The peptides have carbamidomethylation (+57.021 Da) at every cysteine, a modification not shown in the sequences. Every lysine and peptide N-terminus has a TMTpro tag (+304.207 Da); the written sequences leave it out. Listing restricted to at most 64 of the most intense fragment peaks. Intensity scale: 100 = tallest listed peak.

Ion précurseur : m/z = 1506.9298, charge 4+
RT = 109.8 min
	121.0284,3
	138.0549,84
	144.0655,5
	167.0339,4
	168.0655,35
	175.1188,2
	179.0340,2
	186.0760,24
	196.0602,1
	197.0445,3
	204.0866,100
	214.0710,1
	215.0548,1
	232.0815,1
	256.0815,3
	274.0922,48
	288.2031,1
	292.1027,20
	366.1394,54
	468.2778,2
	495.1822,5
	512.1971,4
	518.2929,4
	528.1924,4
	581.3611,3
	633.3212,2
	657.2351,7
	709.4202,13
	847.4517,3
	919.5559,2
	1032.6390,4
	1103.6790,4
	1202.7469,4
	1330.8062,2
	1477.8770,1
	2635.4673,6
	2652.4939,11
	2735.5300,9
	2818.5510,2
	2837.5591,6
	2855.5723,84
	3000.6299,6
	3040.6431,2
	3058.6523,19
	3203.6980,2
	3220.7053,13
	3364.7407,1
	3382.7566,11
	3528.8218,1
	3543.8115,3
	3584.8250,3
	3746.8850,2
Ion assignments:
mz,ion
138.0549,ox HexNAc fragment
144.0655,ox HexNAc fragment
168.0655,ox HexNAc-2H2O
175.1188,y1
186.0760,ox HexNAc-H2O
204.0866,ox HexNAc
274.0922,ox NeuAc-H2O
288.2031,y2
292.1027,ox NeuAc
366.1394,ox HexHexNAc
468.2778,b1
512.1971,ox HexHexNAcFuc
518.2929,y4
528.1924,ox Hex2HexNAc
581.3611,b2
633.3212,y5
657.2351,ox HexHexNAcNeuAc
709.4202,b3
847.4517,y7
919.5559,b5
1032.6390,b6
1103.6790,b7
1202.7469,b8
1330.8062,b9
1477.8770,b10
2652.4939,Y0
2855.5723,Y1
3058.6523,Y2
3220.7053,Y3
3382.7566,Y4
Rank 1: YLQPLLAVQFTN(HexNAc6Hex7Fuc1NeuAc3)LTLDTEIR (prob. 90%)
Calculated mass: 6023.6761 Da; Mass error: +2.3 ppm; Share of listed intensity explained: 89%; Backbone bonds with an ion: 14 of 19; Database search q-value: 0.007; Taxon: Rattus norvegicus; Precursor neutral mass: 6023.690 Da; Order not shown by the fragments: P4-L5, T11-L13, T14-L15, T17-E18

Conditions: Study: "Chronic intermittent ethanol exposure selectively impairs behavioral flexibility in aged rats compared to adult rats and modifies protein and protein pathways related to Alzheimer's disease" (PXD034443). The sample analysed here came from Rattus norvegicus. Sample details: material: hippocampus; time: young adult (8 weeks old at start); tmt mix: ethanol gavage and water gavage rats; fraction: 6. Cleavage enzyme: trypsin. Data acquired on Q Exactive HF.